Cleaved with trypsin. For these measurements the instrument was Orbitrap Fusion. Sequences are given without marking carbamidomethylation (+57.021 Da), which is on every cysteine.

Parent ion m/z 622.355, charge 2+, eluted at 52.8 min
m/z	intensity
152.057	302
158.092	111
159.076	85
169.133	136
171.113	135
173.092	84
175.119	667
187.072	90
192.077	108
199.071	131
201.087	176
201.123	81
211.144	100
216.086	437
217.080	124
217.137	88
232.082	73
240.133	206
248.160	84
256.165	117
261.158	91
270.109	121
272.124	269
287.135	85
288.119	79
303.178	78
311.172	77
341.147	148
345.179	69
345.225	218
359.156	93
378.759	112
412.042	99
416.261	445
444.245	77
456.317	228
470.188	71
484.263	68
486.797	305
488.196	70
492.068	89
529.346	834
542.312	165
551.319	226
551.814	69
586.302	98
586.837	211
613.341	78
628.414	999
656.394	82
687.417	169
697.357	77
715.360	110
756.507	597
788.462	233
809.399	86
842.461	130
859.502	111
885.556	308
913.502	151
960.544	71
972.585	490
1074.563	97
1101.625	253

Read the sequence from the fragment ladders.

Precursor record: m/z 622.355 | charge 2+ | neutral mass 1242.695 Da.

y series read C-terminus first; origin at water plus a proton (19.018):
y1 175.119: +156.101 = R
y3 345.225: +170.106 = a gap that fits A + V, or G + L/I (order open)
y4 416.261: +71.036 = A
y5 529.346: +113.085 = L/I
y6 628.414: +99.068 = V
y7 756.507: +128.093 = K
y8 885.556: +129.049 = E
y9 972.585: +87.029 = S
y10 1101.625: +129.040 = E
MH+ exceeds the last y ion by 142.08, corresponding to perhaps A + A

Series: b; read from: N-terminus; start: a proton (1.007):
b(n) 272.124: +271.117 = a gap that fits D + R (order open)
b(n) 359.156: +87.032 = S
b(n) 488.196: +129.040 = E
b(n) 715.360: +227.164 = a gap that fits K + V (order open)

So far the sequence reads [142.08]ESEKVLA[170.106]R, with masses in place of the unread parts. Leu and Ile weigh the same, so both are written L.

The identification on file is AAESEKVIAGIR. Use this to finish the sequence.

142.08 Da is AA, whose residues add up to 142.074.
170.106 Da is GI, whose residues add up to 170.106.
Whole peptide: calculated 1242.693 Da, measured 1242.695.

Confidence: 99%
Matched peaks:
y(1)+: 175.119
y(3)+: 345.225
y(4)+: 416.261
y(5)+: 529.346
y(6)+: 628.414
y(7)+: 756.507
y(7)++: 378.759
y(8)+: 885.556
y(9)+: 972.585
y(9)++: 486.797
y(10)+: 1101.625
y(10)++: 551.319
y(11)++: 586.837
b(3)+: 272.124
b(4)+: 359.156
b(5)+: 488.196
b(7)+: 715.360
y(1)-NH3+: 158.092
y(10)-H2O++: 542.312
b(4)-H2O+: 341.147
b(5)-H2O+: 470.188
b(7)-H2O+: 697.357
int. AE-CO: 173.092
int. ES-H2O: 199.071
int. AE: 201.087
int. ES: 217.080
int. AES-H2O: 270.109
int. AES: 288.119
int. SEK: 345.179
int. SEKV: 444.245
Looks chimeric with: VANTATGAAVTLR [z=2] - b(2)+ 171.113, y(7)+ 687.417, y(8)+ 788.462, y(9)+ 859.502, y(10)+ 960.544